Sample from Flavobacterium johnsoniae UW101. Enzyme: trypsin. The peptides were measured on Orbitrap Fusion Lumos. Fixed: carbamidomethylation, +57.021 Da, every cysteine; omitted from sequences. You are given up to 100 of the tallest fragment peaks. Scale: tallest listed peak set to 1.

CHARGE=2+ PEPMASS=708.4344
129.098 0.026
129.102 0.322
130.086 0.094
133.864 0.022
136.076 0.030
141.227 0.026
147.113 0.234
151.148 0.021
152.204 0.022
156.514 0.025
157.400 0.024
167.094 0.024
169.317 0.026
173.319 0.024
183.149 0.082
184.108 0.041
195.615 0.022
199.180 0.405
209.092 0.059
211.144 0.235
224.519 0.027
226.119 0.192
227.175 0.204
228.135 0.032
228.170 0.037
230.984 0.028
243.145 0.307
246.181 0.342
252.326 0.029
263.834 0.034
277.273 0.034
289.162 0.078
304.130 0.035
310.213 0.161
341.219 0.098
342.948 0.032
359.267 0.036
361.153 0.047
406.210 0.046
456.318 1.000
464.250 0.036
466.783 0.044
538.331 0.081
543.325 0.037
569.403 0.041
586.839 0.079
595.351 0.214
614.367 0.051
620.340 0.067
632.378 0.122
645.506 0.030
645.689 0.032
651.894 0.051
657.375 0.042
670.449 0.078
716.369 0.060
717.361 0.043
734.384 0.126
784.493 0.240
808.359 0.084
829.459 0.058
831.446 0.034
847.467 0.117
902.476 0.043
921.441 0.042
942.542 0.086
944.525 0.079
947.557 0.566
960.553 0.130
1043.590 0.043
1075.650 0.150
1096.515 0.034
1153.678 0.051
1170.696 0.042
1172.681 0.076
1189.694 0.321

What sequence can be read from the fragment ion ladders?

Given a precursor m/z of 708.4344 and a charge of 2+, the neutral mass equals 1414.854 Da.

y ladder, read from the C-terminal end, beginning with water plus a proton (19.018):
y1 147.113: +128.095 = K
y2 246.181: +99.068 = V
y3 359.267: +113.086 = L/I
y4 456.318: +97.051 = P
y5 569.403: +113.085 = L/I
y6 670.449: +101.046 = T
y7 784.493: +114.044 = N
y8 947.557: +163.064 = Y
y9 1075.650: +128.093 = K
y10 1189.694: +114.044 = N
Between the last y ion and the whole peptide (MH+): 226.17 = possibly L/I + L/I

b ions read from the N-terminal end; the starting point is a proton (1.007):
b2 227.175: +226.168 = possibly L/I + L/I
b3 341.219: +114.044 = N
b5 632.378: +291.159 = a gap consistent with K + Y
b7 847.467: +215.089 = a gap consistent with N + T, or Q + S
b8 960.553: +113.086 = L/I
b10 1170.696: +210.143 = a gap consistent with L/I + P
Delta mass, final b ion to full peptide (MH+ minus water): 227.15 = a gap consistent with A + R, or K + V

That gives (226.168 Da)NKYNTLPLVK; these steps do not settle the rest. Any L could be I.

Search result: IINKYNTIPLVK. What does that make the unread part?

II weighs 226.168, for the gap of 226.168.
The whole peptide comes to 1414.855 Da, against 1414.854 measured.

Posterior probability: 0.99
What each peak is: 456.318 y4, 947.557 y8, 199.180 a2, 246.181 y2, 129.102 y1-H2O, 1189.694 y10, 243.145 int. NK, 784.493 y7, 211.144 int. IP, 147.113 y1, 595.351 y10 2+, 227.175 b2, 310.213 int. PLV, 1075.650 y9, 960.553 b8, 632.378 b5, 847.467 b7, 341.219 b3, 130.086 y1-NH3, 942.542 b8-H2O, 183.149 int. IP-CO, 538.331 y9 2+, 586.839 y10-NH3 2+, 670.449 y6, 829.459 b7-H2O, 614.367 b5-H2O, 651.894 y11 2+, 406.210 int. NKY, 1170.696 b10, 569.403 y5, 228.170 y2-H2O, 359.267 y3, 228.135 int. IN, 136.076 Y immonium